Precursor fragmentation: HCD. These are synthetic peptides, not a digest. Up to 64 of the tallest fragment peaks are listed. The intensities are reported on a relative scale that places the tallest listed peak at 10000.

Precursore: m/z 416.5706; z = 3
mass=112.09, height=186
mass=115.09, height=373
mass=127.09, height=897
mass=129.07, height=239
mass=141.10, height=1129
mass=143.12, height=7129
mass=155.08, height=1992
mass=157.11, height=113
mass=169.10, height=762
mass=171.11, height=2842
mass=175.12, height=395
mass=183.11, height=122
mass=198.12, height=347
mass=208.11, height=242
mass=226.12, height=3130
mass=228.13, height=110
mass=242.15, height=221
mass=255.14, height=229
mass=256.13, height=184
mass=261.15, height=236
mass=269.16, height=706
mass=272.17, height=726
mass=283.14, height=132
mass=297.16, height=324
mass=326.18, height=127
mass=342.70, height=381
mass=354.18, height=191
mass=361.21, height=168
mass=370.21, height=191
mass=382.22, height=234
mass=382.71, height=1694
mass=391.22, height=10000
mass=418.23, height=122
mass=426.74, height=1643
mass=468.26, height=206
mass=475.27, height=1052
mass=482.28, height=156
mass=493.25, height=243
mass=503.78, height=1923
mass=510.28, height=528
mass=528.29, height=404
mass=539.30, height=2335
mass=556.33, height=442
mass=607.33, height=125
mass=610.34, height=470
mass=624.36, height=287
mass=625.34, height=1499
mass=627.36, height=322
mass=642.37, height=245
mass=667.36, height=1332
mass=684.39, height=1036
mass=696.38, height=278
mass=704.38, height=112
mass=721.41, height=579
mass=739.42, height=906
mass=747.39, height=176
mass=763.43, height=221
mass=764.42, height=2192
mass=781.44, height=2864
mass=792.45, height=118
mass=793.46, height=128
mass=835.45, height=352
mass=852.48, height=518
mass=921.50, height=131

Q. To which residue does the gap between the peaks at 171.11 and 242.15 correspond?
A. The residue matching the gap of 71.04 is alanine (A), residue mass 71.04.

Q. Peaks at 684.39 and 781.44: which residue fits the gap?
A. The separation is 97.05, consistent with proline (P) at residue mass 97.05.

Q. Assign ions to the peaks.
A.
mz,ion
175.12,y1+
272.17,y2+
556.33,y5+
627.36,y6+
684.39,y7+
342.70,y7++
781.44,y8+
391.22,y8++
852.48,y9+
426.74,y9++
475.27,y10++
503.78,y11++
539.30,y12++
171.11,b2+
242.15,b3+
157.11,y1-H2O+
255.14,y2-NH3+
482.28,y4-NH3+
610.34,y6-NH3+
667.36,y7-NH3+
764.42,y8-NH3+
382.71,y8-NH3++
835.45,y9-NH3+
418.23,y9-NH3++
528.29,b13-H2O++
143.12,a2+
127.09,internal GP-CO
129.07,internal AG
141.10,internal PA-CO
155.08,internal GP
169.10,internal PA
226.12,internal AGP
228.13,internal VAG
283.14,internal PGAG
297.16,internal AGPA
354.18,internal PGAGA
382.22,internal GARP
510.28,internal PGAGAR
112.09,Imm-R-NH3

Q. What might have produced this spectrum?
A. AVAGPAPGAGARPR [0.99]

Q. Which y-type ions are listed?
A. y1, y2, y5, y6, y7, y8, y9, y10, y11 and y12.